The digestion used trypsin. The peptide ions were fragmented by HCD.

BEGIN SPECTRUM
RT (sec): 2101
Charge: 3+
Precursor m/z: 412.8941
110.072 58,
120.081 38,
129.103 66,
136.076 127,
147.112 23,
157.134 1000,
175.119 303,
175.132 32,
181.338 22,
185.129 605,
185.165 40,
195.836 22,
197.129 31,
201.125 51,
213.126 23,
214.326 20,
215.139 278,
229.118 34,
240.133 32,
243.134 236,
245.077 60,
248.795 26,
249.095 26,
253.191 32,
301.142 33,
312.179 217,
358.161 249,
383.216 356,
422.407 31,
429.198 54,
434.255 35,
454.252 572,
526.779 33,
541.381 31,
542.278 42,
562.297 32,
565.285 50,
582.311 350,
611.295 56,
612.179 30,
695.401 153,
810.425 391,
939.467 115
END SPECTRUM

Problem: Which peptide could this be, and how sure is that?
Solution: LALEDLQAAHR (0.99)

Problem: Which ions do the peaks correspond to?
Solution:
ion	m/z
imm. H	110.072
a2	157.134
y1	175.119
b2	185.129
internal DL-28	201.125
internal LE-28	215.139
internal DL	229.118
internal LE	243.134
internal ED	245.077
y2	312.179
internal LED	358.161
y3	383.216
internal ALED	429.198
y4	454.252
y9^2	526.779
b5	542.278
y10^2	562.297
y5-17	565.285
y5	582.311
y6	695.401
y7	810.425
y8	939.467